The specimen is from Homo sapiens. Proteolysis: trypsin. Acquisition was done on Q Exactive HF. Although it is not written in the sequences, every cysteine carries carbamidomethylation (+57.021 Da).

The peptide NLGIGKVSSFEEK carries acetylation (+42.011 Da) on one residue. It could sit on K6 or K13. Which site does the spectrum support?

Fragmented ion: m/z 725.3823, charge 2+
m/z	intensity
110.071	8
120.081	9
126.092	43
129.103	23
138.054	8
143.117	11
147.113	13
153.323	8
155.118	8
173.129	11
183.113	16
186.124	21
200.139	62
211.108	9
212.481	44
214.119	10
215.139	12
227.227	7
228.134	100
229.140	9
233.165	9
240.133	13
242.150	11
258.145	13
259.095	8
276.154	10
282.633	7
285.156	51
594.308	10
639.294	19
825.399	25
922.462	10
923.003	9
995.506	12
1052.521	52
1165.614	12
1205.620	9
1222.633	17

Looking at y1 at 147.113, y5 at 639.294 and y7 at 825.399, the match is with K6, not with K13. The modified residue is K6: NLGIGK[+42.0106]VSSFEEK.

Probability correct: 0.99
Peak labels: 120.081 F immonium; 126.092 K(ac)-NH3 immonium; 129.103 y1-H2O; 143.117 K(ac) immonium; 147.113 y1; 200.139 a2; 211.108 b2-NH3; 228.134 b2; 229.140 b2 M+1; 258.145 y2-H2O; 276.154 y2; 285.156 b3; 639.294 y5; 825.399 y7; 995.506 y8; 1052.521 y9; 1165.614 y10; 1222.633 y11